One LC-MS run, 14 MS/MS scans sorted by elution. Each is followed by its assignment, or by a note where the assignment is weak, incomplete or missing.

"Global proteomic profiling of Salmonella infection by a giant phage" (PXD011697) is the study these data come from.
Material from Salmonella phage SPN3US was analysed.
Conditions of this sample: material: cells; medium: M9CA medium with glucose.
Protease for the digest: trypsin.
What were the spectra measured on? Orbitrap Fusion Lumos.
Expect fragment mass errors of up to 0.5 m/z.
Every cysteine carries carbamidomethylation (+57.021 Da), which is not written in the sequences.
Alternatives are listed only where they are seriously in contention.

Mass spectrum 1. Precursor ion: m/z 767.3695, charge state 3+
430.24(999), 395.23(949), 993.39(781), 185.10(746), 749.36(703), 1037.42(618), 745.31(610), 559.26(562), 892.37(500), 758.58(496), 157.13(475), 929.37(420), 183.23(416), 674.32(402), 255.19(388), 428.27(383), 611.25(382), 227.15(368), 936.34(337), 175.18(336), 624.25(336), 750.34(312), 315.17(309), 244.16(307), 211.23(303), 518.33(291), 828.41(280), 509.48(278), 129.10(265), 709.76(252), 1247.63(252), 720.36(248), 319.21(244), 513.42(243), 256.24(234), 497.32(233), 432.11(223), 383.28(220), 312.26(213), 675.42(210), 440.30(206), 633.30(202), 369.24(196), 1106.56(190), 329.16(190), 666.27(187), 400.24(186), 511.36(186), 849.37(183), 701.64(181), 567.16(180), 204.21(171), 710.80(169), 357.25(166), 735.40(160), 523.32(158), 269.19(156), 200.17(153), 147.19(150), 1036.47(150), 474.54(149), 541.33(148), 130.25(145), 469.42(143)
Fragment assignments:
m/z 147.19: y1 +K
m/z 204.21: y2 +G
m/z 319.21: y3 +D
m/z 432.11: y4 +I
m/z 633.30: y6 +NS
m/z 720.36: y7 +S
m/z 849.37: y8 +E
m/z 936.34: y9 +S
m/z 1037.42: y10 +T
m/z 1247.63: y12 +PI
m/z 624.25: y12 2+
m/z 255.19: b2 +[+26.0157]-VE
m/z 369.24: b3 +N
m/z 497.32: b4 +K
m/z 611.25: b5 +N
m/z 383.28: b7 2+ +PG
m/z 440.30: b8 2+ +N
m/z 129.10: y1-H2O
m/z 1036.47: b10-NH3
m/z 227.15: a2
Call: [+26.0157]-VENKNPGNSSPITSESNSIDGK
Posterior probability: 90%
Calculated monoisotopic mass: 2299.0928 Da | Neutral mass: 2299.087 Da

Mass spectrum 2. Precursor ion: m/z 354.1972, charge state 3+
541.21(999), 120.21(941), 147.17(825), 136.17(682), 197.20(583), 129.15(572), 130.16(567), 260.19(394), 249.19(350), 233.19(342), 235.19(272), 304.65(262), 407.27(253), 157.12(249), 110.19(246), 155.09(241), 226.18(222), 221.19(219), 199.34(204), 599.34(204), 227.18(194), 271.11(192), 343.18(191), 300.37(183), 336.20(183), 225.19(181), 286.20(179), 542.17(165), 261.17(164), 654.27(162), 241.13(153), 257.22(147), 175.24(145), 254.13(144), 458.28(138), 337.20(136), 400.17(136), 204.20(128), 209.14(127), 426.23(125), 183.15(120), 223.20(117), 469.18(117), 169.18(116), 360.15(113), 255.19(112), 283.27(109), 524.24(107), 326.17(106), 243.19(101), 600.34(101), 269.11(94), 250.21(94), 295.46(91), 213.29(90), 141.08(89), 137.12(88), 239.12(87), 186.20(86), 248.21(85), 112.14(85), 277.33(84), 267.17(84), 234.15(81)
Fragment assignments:
m/z 147.17: y1 +K
m/z 260.19: y2 +L
m/z 407.27: y3 +F
m/z 286.20: b2 +RE
m/z 343.18: b3 +G
m/z 541.21: b5 +TD[-18.0106]
m/z 271.11: b5 2+
m/z 654.27: b6 +L
m/z 243.19: y2-NH3
m/z 269.11: b2-NH3
m/z 326.17: b3-NH3
m/z 129.15: a1
m/z 120.21: immonium F
m/z 542.17: b5 iso1
Call: REGTD[-18.0106]LFLK
Posterior probability: 65%
Close rivals: REGT[-18.0106]DLFLK - 25%
The site of the modification is ambiguous.
Neutral mass: 1059.570 Da

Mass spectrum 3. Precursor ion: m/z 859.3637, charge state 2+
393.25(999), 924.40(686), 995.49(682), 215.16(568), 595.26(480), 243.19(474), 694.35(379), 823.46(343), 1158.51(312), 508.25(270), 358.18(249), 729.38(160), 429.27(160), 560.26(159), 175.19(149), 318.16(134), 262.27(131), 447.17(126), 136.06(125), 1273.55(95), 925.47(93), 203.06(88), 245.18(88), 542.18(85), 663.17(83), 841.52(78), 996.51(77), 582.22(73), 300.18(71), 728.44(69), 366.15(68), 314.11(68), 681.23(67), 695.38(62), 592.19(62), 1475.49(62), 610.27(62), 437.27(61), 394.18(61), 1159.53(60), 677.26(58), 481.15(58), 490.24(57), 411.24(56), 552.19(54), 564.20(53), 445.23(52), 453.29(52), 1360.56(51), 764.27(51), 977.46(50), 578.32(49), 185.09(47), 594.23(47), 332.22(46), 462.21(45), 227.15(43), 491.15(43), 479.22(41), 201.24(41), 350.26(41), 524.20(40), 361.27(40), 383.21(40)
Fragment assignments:
m/z 175.19: y1 +R
m/z 262.27: y2 +S
m/z 393.25: y3 +M
m/z 508.25: y4 +N[+0.9840]
m/z 595.26: y5 +S
m/z 694.35: y6 +V
m/z 823.46: y7 +E
m/z 924.40: y8 +T
m/z 995.49: y9 +A
m/z 1158.51: y10 +Y
m/z 1273.55: y11 +D
m/z 1360.56: y12 +S
m/z 1475.49: y13 +D
m/z 243.19: b2 +IE
m/z 358.18: b3 +D
m/z 445.23: b4 +S
m/z 560.26: b5 +D
m/z 245.18: y2-NH3
m/z 490.24: y4-H2O
m/z 578.32: y5-NH3
m/z 677.26: y6-NH3
m/z 977.46: y9-H2O
m/z 729.38: y13-H2O 2+
m/z 542.18: b5-H2O
m/z 215.16: a2
m/z 136.06: immonium Y
m/z 394.18: y3 iso1
m/z 925.47: y8 iso1
m/z 1159.53: y10 iso1
Call: IEDSDYATEVSN[+0.9840]MSR
Posterior probability: 98%
Calculated monoisotopic mass: 1716.7149 Da | Neutral mass: 1716.713 Da

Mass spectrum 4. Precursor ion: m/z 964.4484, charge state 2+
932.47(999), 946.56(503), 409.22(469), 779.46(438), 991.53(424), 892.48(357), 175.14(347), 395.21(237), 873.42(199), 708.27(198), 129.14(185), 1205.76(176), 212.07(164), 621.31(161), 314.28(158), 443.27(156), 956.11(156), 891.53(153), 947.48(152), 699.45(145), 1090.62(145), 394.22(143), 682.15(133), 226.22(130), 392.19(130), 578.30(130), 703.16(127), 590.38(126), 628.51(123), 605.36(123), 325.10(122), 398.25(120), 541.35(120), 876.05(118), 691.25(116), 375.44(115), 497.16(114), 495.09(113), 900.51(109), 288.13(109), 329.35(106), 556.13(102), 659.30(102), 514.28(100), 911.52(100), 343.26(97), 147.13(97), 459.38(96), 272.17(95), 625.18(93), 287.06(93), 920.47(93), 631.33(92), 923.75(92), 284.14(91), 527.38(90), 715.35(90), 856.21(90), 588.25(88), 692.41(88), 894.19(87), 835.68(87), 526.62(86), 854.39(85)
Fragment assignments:
m/z 175.14: y1 +R
m/z 409.22: y3 +AM[+31.9898]
m/z 621.31: y5 +PD
m/z 708.27: y6 +S
m/z 779.46: y7 +A
m/z 892.48: y8 +I
m/z 991.53: y9 +V
m/z 1090.62: y10 +V
m/z 1205.76: y11 +D
m/z 900.51: y16 2+
m/z 392.19: y3-NH3
m/z 920.47: b8-NH3
Call: KGEM[+15.9949]NFDVVIASPDAM[+31.9898]R
Posterior probability: 90%
Calculated monoisotopic mass: 1926.8815 Da | Neutral mass: 1926.882 Da

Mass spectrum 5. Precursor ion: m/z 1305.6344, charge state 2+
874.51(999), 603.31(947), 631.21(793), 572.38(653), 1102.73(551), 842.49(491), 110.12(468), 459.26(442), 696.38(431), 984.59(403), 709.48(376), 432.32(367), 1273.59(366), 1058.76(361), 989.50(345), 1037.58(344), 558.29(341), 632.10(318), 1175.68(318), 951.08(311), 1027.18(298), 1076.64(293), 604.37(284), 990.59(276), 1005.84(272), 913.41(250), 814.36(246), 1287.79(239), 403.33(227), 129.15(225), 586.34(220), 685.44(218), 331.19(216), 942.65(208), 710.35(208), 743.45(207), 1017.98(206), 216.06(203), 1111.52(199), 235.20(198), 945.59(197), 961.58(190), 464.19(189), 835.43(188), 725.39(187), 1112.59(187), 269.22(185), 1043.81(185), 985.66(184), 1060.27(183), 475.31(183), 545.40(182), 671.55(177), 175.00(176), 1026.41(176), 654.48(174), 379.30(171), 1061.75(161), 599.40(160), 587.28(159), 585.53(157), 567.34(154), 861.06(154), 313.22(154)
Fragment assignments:
m/z 331.19: y3 +ALK
m/z 459.26: y4 +Q
m/z 572.38: y5 +L
m/z 709.48: y6 +H
m/z 984.59: y8 +FQ
m/z 1058.76: y18 2+
m/z 216.06: b2 +TN
m/z 379.30: b3 +Y
m/z 631.21: b5 +DH
m/z 842.49: b7 +PN
m/z 913.41: b8 +A
m/z 1060.27: b9 +M[+15.9949]
m/z 951.08: b16 2+
m/z 129.15: y1-H2O
m/z 313.22: y3-H2O
m/z 603.31: a5
m/z 814.36: a7
m/z 1175.68: b10 or b20 2+
m/z 110.12: immonium H
m/z 632.10: b5 iso1
m/z 985.66: y8 iso1
Call: TNYDHPNAM[+15.9949]DHSLLFQHLQALK at M+1
Posterior probability: 99%
Calculated monoisotopic mass: 2608.2493 Da | Neutral mass: 2609.254 Da (M+1 peak)

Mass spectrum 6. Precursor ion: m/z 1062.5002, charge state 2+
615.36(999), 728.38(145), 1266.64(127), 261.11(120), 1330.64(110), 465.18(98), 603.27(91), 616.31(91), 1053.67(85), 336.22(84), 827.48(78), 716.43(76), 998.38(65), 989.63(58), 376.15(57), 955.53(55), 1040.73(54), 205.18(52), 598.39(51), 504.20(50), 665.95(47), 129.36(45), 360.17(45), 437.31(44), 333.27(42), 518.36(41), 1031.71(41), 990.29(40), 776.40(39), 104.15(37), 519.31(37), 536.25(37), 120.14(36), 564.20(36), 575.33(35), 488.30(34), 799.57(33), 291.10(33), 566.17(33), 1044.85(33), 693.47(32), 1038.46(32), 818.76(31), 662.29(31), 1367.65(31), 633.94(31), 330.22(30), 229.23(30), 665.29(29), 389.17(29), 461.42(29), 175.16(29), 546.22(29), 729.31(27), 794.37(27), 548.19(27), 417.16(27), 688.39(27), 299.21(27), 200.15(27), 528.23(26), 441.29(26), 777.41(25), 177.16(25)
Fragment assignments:
m/z 175.16: y1 +R
m/z 333.27: y3 +SA
m/z 518.36: y6 +GGA
m/z 615.36: y7 +P
m/z 728.38: y8 +I
m/z 827.48: y9 +V
m/z 955.53: y10 +Q
m/z 1330.64: y13 +PM[+15.9949]M
m/z 665.95: y13 2+
m/z 716.43: y14 2+ +T
m/z 205.18: b2 +GF
m/z 336.22: b3 +M
m/z 465.18: b4 +E
m/z 564.20: b5 +V
m/z 794.37: b7 +ET
m/z 1038.46: b9 +PM[+15.9949]
m/z 229.23: y2-NH3
m/z 598.39: y7-NH3
m/z 546.22: b5-H2O
m/z 776.40: b7-H2O
m/z 177.16: a2
m/z 536.25: a5
m/z 665.29: a6
m/z 1053.67: p-H2O 2+
m/z 104.15: immonium M
m/z 120.14: immonium F
m/z 616.31: y7 iso1
m/z 729.31: y8 iso1
m/z 777.41: b7-H2O iso1
Call: GFMEVETPM[+15.9949]MQVIPGGASAR
Posterior probability: 85%
Close rivals: GFMEVETPMM[+15.9949]QVIPGGASAR - 15%
The site of the modification is ambiguous.
Calculated monoisotopic mass: 2122.9850 Da | Neutral mass: 2122.986 Da

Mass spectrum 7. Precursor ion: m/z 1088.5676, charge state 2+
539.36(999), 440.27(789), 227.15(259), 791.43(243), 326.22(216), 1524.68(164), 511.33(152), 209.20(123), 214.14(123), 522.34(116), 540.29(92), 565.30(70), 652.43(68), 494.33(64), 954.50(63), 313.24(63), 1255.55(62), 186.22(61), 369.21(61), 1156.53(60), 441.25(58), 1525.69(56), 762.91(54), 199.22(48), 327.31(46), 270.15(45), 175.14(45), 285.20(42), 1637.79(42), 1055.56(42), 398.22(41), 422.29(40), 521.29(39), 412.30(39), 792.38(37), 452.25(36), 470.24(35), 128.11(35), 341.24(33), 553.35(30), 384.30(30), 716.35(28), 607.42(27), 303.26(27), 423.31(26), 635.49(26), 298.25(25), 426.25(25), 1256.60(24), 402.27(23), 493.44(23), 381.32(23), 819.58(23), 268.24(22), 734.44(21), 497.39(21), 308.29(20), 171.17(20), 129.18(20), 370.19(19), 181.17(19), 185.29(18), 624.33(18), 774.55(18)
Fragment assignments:
m/z 175.14: y1 +R
m/z 303.26: y2 +Q
m/z 402.27: y3 +V
m/z 565.30: y4 +Y
m/z 791.43: y6 +PE
m/z 954.50: y7 +Y
m/z 1055.56: y8 +T
m/z 1156.53: y9 +T
m/z 1255.55: y10 +V
m/z 1524.68: y13 +PGD
m/z 762.91: y13 2+
m/z 1637.79: y14 +I
m/z 819.58: y14 2+
m/z 227.15: b2 +[+42.0106]-LA
m/z 326.22: b3 +V
m/z 440.27: b4 +N
m/z 539.36: b5 +V
m/z 652.43: b6 +I
m/z 285.20: y2-H2O
m/z 384.30: y3-H2O
m/z 209.20: b2-H2O
m/z 308.29: b3-H2O
m/z 422.29: b4-H2O
m/z 521.29: b5-H2O
m/z 522.34: b5-NH3
m/z 635.49: b6-NH3
m/z 128.11: a1
m/z 199.22: a2
m/z 298.25: a3
m/z 412.30: a4
m/z 511.33: a5
m/z 441.25: b4 iso1
m/z 540.29: b5 iso1
m/z 792.38: y6 iso1
m/z 1256.60: y10 iso1
m/z 1525.69: y13 iso1
Call: [+42.0106]-LAVNVIPGDVTTYPEYVQR
Posterior probability: 85%
Calculated monoisotopic mass: 2175.1212 Da | Neutral mass: 2175.121 Da

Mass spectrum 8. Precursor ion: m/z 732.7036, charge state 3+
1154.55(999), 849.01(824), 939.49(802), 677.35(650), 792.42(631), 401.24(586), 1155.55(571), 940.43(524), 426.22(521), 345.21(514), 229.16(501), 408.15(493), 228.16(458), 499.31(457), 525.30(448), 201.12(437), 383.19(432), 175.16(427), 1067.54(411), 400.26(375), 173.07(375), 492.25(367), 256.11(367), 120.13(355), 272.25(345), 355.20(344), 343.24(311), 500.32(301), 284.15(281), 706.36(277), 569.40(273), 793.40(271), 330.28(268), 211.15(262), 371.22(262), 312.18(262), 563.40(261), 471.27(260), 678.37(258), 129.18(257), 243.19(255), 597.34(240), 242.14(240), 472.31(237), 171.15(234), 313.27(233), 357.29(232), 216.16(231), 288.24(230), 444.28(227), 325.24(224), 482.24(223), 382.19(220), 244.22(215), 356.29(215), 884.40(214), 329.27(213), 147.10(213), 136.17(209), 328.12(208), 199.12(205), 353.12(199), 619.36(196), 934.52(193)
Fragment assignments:
m/z 175.16: y1 +R
m/z 288.24: y2 +I
m/z 345.21: y3 +G
m/z 492.25: y4 +F
m/z 563.40: y5 +A
m/z 677.35: y6 +N
m/z 792.42: y7 +D
m/z 939.49: y8 +F
m/z 1067.54: y9 +Q
m/z 1154.55: y10 +S
m/z 849.01: y16 2+
m/z 229.16: b2 +VQ[+0.9840]
m/z 401.24: b4 +TA
m/z 597.34: b6 +VP
m/z 211.15: b2-H2O
m/z 312.18: b3-H2O
m/z 383.19: b4-H2O
m/z 482.24: b5-H2O
m/z 201.12: a2
m/z 120.13: immonium F
m/z 678.37: y6 iso1
m/z 793.40: y7 iso1
m/z 940.43: y8 iso1
m/z 1155.55: y10 iso1
Call: VQ[+0.9840]TAVPGTSTVSQFDNAFGIR
Posterior probability: 50%
Close rivals: VQTAVPGTSTVSQFDNAFGIR at M+1 - 15%; VQTAVPGTSTVSQ[+0.9840]FDNAFGIR - 10%
Neutral mass: 2195.089 Da

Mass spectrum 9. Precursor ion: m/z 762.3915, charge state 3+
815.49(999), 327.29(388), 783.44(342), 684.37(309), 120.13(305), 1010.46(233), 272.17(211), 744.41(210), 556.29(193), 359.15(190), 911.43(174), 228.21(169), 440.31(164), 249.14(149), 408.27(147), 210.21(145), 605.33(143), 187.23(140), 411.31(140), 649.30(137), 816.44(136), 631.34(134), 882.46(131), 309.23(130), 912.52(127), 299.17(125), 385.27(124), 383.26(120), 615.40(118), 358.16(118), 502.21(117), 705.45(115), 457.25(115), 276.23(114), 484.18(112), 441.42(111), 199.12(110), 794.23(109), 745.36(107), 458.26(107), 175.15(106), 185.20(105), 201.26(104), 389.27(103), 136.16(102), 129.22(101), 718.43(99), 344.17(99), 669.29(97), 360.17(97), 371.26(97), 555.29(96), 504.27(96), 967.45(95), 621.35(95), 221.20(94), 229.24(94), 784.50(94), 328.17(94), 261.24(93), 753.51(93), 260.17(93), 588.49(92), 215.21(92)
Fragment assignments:
m/z 260.17: y2 +IK
m/z 389.27: y3 +E
m/z 504.27: y4 +D
m/z 605.33: y5 +T
m/z 718.43: y6 +L
m/z 815.49: y7 +P
m/z 408.27: y7 2+
m/z 228.21: b2 +[+26.0157]-NS
m/z 327.29: b3 +V
m/z 440.31: b4 +I
m/z 555.29: b5 +D
m/z 684.37: b6 +E
m/z 783.44: b7 +V
m/z 882.46: b8 +V
m/z 371.26: y3-H2O
m/z 309.23: b3-H2O
m/z 299.17: a3
m/z 816.44: y7 iso1
Call: [+26.0157]-NSVIDEVVVCDTIPLTDEIK
Posterior probability: 90%
Calculated monoisotopic mass: 2284.1508 Da | Neutral mass: 2284.153 Da

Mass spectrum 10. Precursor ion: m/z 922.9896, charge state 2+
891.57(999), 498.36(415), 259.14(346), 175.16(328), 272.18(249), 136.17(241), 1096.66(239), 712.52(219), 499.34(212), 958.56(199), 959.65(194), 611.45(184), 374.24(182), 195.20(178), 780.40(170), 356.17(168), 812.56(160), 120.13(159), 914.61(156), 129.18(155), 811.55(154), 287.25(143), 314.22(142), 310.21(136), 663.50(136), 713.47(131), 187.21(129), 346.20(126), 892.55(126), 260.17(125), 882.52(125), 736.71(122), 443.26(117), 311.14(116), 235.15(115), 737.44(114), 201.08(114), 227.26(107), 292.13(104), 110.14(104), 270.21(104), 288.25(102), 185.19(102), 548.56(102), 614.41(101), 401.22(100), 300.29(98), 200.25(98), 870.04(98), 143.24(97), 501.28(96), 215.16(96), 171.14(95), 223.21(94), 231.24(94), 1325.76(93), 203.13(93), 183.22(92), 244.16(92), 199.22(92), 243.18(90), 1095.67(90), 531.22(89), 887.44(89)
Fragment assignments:
m/z 175.16: y1 +R
m/z 288.25: y2 +L
m/z 401.22: y3 +L
m/z 498.36: y4 +P
m/z 611.45: y5 +L
m/z 712.52: y6 +T
m/z 811.55: y7 +V
m/z 958.56: y8 +F
m/z 1095.67: y9 +H
m/z 548.56: y9 2+
m/z 736.71: y13 2+
m/z 287.25: b2 +[+26.0157]-M[+15.9949]L
m/z 374.24: b3 +S
m/z 887.44: b8
m/z 270.21: y2-H2O
m/z 356.17: b3-H2O
m/z 259.14: a2
m/z 346.20: a3
m/z 110.14: immonium H
m/z 120.13: immonium F
m/z 713.47: y6 iso1
Call: [+26.0157]-M[+15.9949]LSFGGDHFVTLPLLR
Posterior probability: 85%
Calculated monoisotopic mass: 1843.9655 Da | Neutral mass: 1843.965 Da

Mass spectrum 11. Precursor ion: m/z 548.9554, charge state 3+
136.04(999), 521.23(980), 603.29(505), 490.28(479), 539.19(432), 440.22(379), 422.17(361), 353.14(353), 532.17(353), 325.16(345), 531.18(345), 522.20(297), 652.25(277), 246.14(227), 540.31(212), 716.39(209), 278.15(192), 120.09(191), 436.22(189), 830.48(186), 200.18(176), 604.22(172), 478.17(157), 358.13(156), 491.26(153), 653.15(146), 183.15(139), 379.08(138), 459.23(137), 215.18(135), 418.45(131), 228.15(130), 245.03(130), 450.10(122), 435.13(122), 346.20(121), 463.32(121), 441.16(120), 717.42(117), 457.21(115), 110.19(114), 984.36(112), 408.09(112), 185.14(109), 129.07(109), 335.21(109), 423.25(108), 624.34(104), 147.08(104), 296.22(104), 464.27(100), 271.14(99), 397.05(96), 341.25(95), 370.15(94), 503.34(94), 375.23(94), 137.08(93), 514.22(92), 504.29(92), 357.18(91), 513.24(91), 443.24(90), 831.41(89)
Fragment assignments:
m/z 147.08: y1 +K
m/z 246.14: y2 +V
m/z 375.23: y3 +E
m/z 490.28: y4 +D
m/z 603.29: y5 +I
m/z 716.39: y6 +L
m/z 830.48: y7 +N
m/z 353.14: b2 +[+26.0157]-YY
m/z 440.22: b3 +S
m/z 539.19: b4 +V
m/z 652.25: b5 +I
m/z 408.09: b6 2+ +Y
m/z 129.07: y1-H2O
m/z 228.15: y2-H2O
m/z 357.18: y3-H2O
m/z 358.13: y3-NH3
m/z 422.17: b3-H2O
m/z 521.23: b4-H2O
m/z 325.16: a2
m/z 624.34: a5
m/z 136.04: immonium Y
m/z 423.25: b3-H2O iso1
m/z 441.16: b3 iso1
m/z 491.26: y4 iso1
m/z 522.20: b4-H2O iso1
m/z 604.22: y5 iso1
m/z 653.15: b5 iso1
m/z 717.42: y6 iso1
m/z 831.41: y7 iso1
Call: [+26.0157]-YYSVIYNLIDEVK
Posterior probability: 90%
Calculated monoisotopic mass: 1643.8447 Da | Neutral mass: 1643.844 Da

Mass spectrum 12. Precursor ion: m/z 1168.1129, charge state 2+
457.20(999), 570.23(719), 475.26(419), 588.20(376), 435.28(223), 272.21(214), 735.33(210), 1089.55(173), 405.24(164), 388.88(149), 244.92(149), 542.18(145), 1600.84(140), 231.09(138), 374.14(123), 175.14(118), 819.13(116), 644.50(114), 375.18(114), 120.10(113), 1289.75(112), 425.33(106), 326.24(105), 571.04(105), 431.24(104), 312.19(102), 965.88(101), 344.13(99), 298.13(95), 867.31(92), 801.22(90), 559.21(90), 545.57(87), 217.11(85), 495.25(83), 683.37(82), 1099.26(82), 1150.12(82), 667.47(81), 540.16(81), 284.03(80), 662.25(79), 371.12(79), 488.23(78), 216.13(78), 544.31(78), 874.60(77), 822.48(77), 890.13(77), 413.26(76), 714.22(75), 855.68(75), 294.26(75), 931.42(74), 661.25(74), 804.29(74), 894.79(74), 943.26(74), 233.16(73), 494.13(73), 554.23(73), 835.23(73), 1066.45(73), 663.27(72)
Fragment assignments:
m/z 175.14: y1 +R
m/z 375.18: y3 +TV
m/z 488.23: y4 +I
m/z 644.50: y6 +VG
m/z 1089.55: y10
m/z 1289.75: y12 +TV
m/z 1600.84: y15 +PTI
m/z 801.22: y15 2+
m/z 874.60: y16 2+ +F
m/z 374.14: b3 +[+26.0157]-FAE
m/z 475.26: b4 +T
m/z 588.20: b5 +L
m/z 735.33: b6 +F
m/z 457.20: b4-H2O
m/z 570.23: b5-H2O
m/z 217.11: a2
m/z 804.29: a7
m/z 545.57: y10 2+ or y5
m/z 120.10: immonium F
m/z 571.04: b5-H2O iso1
Call: [+26.0157]-FAETLFPTITVDTNDVGITVR
Posterior probability: 90%
Calculated monoisotopic mass: 2334.2107 Da | Neutral mass: 2334.211 Da

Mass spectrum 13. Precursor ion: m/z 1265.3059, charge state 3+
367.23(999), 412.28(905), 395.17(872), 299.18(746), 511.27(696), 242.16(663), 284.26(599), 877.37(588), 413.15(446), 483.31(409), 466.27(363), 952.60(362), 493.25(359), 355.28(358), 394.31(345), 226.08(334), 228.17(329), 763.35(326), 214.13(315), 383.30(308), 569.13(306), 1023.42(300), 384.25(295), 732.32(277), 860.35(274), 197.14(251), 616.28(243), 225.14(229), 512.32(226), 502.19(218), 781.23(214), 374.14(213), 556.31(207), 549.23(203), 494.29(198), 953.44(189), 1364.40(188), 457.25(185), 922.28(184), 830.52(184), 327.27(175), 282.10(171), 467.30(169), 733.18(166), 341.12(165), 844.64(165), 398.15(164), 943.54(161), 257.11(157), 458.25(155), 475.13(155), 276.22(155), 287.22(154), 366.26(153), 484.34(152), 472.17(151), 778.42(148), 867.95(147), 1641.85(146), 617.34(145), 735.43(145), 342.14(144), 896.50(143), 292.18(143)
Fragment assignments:
m/z 284.26: y2 +HK
m/z 257.11: y4 2+ +VE
m/z 569.13: y5 +G
m/z 732.32: y6 +Y
m/z 952.60: y8 +GY
m/z 1023.42: y9 +A
m/z 242.16: b2 +QL
m/z 299.18: b3 +G
m/z 412.28: b4 +L
m/z 511.27: b5 +V
m/z 877.37: y7-H2O
m/z 225.14: b2-NH3
m/z 282.10: b3-NH3
m/z 394.31: b4-H2O
m/z 493.25: b5-H2O
m/z 214.13: a2
m/z 483.31: a5
m/z 395.17: b4-NH3 or y3-H2O
m/z 733.18: y6 iso1
m/z 953.44: y8 iso1
Call: QLGLVPQEFNFNPFETVQQIVVNQAGYYGVEHK at M+1
Posterior probability: 90%
Calculated monoisotopic mass: 3791.8948 Da | Neutral mass: 3792.896 Da (M+1 peak)

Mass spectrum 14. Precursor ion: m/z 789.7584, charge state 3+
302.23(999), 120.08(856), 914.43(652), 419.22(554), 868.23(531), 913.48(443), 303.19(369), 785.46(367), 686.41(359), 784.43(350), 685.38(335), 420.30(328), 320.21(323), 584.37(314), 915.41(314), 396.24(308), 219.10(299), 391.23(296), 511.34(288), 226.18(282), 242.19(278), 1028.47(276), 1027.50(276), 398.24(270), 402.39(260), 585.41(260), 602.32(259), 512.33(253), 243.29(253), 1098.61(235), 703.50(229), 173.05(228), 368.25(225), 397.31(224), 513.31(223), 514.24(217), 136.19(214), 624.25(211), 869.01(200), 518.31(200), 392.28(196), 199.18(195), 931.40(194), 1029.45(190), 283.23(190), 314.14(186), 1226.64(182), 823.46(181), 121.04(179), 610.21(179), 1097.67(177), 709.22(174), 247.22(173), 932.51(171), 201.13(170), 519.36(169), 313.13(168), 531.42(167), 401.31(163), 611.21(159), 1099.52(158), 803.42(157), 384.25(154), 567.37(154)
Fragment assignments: nothing assigned
Call: no peptide assigned
Neutral mass: 2366.253 Da